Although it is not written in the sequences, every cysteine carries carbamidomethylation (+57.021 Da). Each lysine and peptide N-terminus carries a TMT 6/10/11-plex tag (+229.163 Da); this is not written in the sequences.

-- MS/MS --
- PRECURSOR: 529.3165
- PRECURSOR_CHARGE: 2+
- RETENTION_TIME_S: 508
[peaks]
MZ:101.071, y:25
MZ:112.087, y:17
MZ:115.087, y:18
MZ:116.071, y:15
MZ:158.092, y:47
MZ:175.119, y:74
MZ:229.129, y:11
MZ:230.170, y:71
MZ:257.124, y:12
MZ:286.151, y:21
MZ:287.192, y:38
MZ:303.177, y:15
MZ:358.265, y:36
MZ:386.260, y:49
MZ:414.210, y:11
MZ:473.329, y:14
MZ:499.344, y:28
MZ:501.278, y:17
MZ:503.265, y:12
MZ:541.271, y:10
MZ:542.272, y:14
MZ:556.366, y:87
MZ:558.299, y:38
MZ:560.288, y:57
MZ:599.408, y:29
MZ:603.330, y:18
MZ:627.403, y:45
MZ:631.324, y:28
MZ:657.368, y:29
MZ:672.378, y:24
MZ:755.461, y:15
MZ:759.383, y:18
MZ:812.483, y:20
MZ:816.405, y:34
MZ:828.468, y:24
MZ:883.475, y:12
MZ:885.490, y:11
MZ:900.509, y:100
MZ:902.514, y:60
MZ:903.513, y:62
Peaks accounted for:
556.366 → b(4)
175.119 → y(1)
230.170 → tag ion
386.260 → b(2)
158.092 → y(1)-17
627.403 → b(5)
287.192 → b(1)
358.265 → a(2)
599.408 → a(5)
499.344 → b(3)
101.071 → imm. Q
672.378 → y(7)
286.151 → y(3)-17
812.483 → b(7)
112.087 → imm. R-17
755.461 → b(6)
303.177 → y(3)
542.272 → y(6)-17
257.124 → int. GAQ
229.129 → y(2)-17
414.210 → y(4)-17
Call: GVLGAQGAR [99%]
Mods: only the fixed ones
Chemical formula: C42[13C]4H81N14[15N]O13
Theoretical neutral mass: 1056.6243 Da
Mass error: -5.5 ppm
Explained intensity: 54%
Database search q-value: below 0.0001
Species: Danio rerio
Measured neutral mass: 1056.618 Da

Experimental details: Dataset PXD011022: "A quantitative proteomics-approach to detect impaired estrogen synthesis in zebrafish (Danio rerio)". The sample was prepared from Danio rerio. The sample: material: testis; time: 21 days exposure. Proteins were cut into peptides with trypsin. Run on Q Exactive.